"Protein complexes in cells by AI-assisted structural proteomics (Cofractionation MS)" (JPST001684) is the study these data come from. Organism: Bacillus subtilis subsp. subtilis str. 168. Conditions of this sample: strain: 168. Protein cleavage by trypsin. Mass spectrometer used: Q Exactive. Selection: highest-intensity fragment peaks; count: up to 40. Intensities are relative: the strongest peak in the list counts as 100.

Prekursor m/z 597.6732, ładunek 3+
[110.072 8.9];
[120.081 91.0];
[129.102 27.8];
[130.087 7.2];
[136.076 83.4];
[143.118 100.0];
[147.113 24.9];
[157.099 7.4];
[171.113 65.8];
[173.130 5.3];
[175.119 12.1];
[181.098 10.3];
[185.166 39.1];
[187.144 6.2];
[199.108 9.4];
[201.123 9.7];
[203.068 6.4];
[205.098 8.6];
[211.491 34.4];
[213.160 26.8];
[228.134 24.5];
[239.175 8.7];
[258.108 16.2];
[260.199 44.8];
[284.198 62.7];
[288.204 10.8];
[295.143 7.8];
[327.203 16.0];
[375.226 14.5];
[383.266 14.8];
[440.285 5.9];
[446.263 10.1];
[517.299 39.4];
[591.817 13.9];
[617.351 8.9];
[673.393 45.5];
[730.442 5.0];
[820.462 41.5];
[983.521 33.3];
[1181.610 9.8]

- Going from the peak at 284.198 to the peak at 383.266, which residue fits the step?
  The separation is 99.068, consistent with valine (V) at residue mass 99.068.

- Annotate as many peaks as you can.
  143.12 a2 | 120.08 imm(F) | 136.08 imm(Y) | 171.11 b2 | 284.20 b3 | 673.39 y7 | 260.20 y2 | 820.46 y8 | 517.30 y5 | 185.17 internal-LV-CO | 983.52 y9 | 129.10 y1-H2O | 213.16 internal-LV | 147.11 y1 | 228.13 internal-IN | 258.11 internal-AAD | 327.20 internal-VIN | 383.27 b4 | 375.23 y3 | 181.10 internal-PT-H2O | 446.26 y4 | 1181.61 y11 | 199.11 internal-PT | 205.10 internal-FG | 157.10 internal-GV | 130.09 y1-NH3 | 440.29 internal-LVIN

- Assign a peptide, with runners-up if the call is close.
  GLLVINPTYFGVAADLK
Estimated probability: 99%

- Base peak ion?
  m/z 143.118 is labelled a2, which refers to the first 2 residues (GL), charge 1+, minus CO.

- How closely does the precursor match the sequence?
  Theoretical m/z = 597.6732, thus error = 0.0 ppm.

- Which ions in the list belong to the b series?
  b2, b3 and b4.

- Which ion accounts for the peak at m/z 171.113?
  The m/z 171.113 peak is b2, meaning the first 2 residues (GL), charge 1+.